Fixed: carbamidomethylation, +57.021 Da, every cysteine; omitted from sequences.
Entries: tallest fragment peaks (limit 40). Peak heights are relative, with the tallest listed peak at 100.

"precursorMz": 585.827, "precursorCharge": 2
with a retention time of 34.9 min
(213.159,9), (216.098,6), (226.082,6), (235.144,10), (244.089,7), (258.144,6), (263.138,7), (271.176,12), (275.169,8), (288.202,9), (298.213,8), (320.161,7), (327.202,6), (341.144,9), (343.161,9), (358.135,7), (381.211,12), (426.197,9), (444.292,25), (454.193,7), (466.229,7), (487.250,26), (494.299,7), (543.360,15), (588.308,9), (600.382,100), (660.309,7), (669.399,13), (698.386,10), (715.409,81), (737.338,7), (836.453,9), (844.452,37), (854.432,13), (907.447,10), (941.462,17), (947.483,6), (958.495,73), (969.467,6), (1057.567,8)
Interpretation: LVNEN(deam)GVGVIR
Reliability: secure
PTMs: deamidation on N5
Formula: C50H87N15O17
Observed mass: 1169.639 Da
Explained peaks:
ion	m/z
y6	600.382
y7	715.409
y9	958.495
y8	844.452
y4	444.292
y9-NH3	941.462
y5	543.360
y2-NH3	271.176
y7-NH3	698.386
int VNE	343.161
y2	288.202
b2	213.159
y10	1057.567
b3	327.202

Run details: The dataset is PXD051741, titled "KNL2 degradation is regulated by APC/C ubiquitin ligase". Species sampled: Arabidopsis thaliana. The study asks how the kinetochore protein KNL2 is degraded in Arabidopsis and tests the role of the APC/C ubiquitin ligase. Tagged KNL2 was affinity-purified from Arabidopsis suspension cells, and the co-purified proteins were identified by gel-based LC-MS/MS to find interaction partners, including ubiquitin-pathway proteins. Recorded for this sample: extract: IgG bead affinity purification, in-gel tryptic digest. Proteins were subjected to digestion with trypsin. Analysis was carried out on maXis.